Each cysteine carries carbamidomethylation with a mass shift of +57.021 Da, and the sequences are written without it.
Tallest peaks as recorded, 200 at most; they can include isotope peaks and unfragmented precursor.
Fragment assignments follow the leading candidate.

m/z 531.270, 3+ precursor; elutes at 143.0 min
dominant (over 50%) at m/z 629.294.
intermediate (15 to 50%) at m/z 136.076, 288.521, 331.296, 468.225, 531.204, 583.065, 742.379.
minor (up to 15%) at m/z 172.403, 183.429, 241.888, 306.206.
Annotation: y5 629.294, y6 +I 742.379, imm Y 136.076
Best hit: ETLYETIIGYFDK
Estimated probability: 0.60
Alternative assignments: anything else (0.40)

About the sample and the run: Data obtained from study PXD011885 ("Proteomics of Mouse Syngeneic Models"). The sample material stems from Mus musculus. The sample: strain: A20; tumor type: B cell lymphoma; extract: membrane-enriched fraction. Proteolysis was carried out with trypsin. Recorded with HCD fragmentation (instrument: Q Exactive).